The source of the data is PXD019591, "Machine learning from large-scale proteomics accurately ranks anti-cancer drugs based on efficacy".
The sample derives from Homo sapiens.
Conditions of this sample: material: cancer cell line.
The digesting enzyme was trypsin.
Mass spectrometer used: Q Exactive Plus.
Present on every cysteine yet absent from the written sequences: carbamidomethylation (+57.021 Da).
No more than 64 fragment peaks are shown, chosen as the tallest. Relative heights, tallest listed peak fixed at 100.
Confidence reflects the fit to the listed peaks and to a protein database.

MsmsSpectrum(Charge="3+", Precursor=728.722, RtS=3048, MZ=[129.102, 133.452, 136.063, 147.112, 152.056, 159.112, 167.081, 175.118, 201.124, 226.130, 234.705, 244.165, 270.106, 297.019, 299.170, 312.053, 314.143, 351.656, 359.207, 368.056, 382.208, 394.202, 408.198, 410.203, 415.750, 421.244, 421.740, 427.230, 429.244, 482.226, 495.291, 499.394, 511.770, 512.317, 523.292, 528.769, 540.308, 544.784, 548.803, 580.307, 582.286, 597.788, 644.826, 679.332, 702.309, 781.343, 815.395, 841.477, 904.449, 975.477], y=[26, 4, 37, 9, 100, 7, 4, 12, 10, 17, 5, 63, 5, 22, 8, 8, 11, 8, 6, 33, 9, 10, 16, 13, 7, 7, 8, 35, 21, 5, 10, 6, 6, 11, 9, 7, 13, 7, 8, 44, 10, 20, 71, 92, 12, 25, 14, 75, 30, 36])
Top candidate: RQS(+79.97)HLLLQSSIPDQQLLK
Estimated confidence: fairly confident
Alternatives: -
Mods: phosphorylation on S3
Elemental formula: C92H159N28O31P
Bonds covered: 5 of 17
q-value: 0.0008
Source protein: Shootin-1 (SHTN1, A0MZ66)
Species: Homo sapiens
Observed mass: 2183.144 Da
Assigned peaks: 129.102 = y(1)-H2O, 147.112 = y(1), 351.656 = b(5)++, 359.207 = b(6)-H3PO4++, 408.198 = b(6)++, 415.750 = b(7)-H3PO4++, 421.244 = y(7)++, 523.292 = b(9)-H3PO4++, 528.769 = b(8)++, 702.309 = b(5), 815.395 = b(6), 841.477 = y(7)